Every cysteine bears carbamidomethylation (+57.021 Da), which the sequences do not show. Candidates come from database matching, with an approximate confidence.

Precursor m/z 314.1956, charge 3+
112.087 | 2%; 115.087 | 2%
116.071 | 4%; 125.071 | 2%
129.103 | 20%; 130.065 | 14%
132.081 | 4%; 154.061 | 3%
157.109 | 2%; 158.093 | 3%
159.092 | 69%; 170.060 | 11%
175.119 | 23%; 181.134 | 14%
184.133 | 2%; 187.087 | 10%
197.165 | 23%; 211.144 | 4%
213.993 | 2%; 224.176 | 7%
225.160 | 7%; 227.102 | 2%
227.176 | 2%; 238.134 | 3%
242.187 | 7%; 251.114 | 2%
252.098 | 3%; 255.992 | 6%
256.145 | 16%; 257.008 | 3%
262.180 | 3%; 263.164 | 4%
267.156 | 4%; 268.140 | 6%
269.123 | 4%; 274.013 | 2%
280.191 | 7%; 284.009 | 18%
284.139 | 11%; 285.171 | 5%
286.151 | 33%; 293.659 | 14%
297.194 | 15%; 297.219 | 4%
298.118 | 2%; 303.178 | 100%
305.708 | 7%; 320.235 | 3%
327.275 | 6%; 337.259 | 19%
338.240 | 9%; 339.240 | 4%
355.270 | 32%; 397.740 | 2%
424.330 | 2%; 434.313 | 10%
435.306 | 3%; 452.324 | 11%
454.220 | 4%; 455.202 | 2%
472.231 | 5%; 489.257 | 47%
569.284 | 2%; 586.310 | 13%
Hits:
1. KLLPWQR (0.99)
Elemental formula: C45H73N13O9
Taxon: Homo sapiens
Observed mass: 939.565 Da
Order not fixed by the main ion series: K1-L2
Peak identities:
- immonium R-NH3, 112.087
- y1-H2O, 157.109
- y1-NH3, 158.093
- immonium W, 159.092
- y1, 175.119
- int(LP), 211.144
- b2-H2O, 224.176
- b2-NH3, 225.160
- int(LL), 227.176
- b2, 242.187
- int(PW-CO), 256.145
- int(PW), 284.139
- y2-NH3, 286.151
- y4(2+), 293.659
- y2, 303.178
- a3, 327.275
- b3-H2O, 337.259
- b3-NH3, 338.240
- b3, 355.270
- a4, 424.330
- b4-H2O, 434.313
- b4, 452.324
- y3-NH3, 472.231
- y3, 489.257
- y4-NH3, 569.284
- y4, 586.310

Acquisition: Sample source (organism): Homo sapiens. For digestion, trypsin was used. Frag. method: HCD.